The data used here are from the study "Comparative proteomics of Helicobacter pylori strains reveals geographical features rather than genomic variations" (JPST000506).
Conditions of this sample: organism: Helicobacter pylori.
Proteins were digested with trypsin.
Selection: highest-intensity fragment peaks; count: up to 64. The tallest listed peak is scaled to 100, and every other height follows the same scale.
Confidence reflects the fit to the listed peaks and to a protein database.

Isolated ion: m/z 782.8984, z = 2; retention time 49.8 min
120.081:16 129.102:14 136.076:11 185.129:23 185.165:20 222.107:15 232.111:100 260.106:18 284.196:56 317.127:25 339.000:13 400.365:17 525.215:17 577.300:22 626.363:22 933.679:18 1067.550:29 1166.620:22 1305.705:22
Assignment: C[Carbamidomethyl]VGLFAYQHAIASK
Certainty: 60%
Lower-ranked matches: something else (40%)
Fragment assignments: a2 232.111 | b3 317.127 | int. AI 185.129 | y12 1305.705 | y6 626.363 | b2 260.106 | immonium F 120.081 | y1-H2O 129.102 | immonium Y 136.076